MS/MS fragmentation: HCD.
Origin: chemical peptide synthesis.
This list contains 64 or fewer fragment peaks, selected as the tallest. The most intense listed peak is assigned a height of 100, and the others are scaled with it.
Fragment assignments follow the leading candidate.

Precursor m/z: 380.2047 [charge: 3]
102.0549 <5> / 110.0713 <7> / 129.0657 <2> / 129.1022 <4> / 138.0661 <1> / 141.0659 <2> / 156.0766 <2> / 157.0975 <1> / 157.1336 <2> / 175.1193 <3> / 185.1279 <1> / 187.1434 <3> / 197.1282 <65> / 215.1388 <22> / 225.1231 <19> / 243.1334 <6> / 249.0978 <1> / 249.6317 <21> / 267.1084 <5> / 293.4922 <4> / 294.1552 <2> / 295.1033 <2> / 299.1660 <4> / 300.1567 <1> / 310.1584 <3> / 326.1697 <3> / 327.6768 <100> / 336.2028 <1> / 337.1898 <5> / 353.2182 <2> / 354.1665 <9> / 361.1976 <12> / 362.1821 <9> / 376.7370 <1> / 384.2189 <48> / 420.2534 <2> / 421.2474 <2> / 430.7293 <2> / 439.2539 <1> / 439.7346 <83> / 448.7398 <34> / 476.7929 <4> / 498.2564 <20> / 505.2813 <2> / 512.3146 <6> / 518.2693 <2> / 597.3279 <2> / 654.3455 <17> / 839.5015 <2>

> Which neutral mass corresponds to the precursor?
1137.592 Da, which is the difference m/z − 1.00728 multiplied by 3.

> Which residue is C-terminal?
Arginine (R).

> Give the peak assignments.
y(1)+ at 175.1193 | y(2)+ at 361.1976 | y(3)+ at 498.2564 | y(3)++ at 249.6317 | y(4)+ at 597.3279 | y(4)++ at 299.1660 | y(5)+ at 654.3455 | y(5)++ at 327.6768 | y(6)++ at 384.2189 | y(7)++ at 448.7398 | y(8)++ at 505.2813 | y(8)+++ at 337.1898 | b(2)+ at 243.1334 | y(7)-H2O++ at 439.7346 | b(2)-H2O+ at 225.1231 | b(3)-H2O+ at 354.1665 | a(1)+ at 102.0549 | a(2)+ at 215.1388 | int. GV-CO at 129.1022 | int. GV at 157.0975 | int. GVH at 294.1552 | int. EIG at 300.1567 | immonium H at 110.0713

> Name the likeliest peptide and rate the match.
ELEIGVHWR
How sure: near certain, 99%
Alternatives: none in contention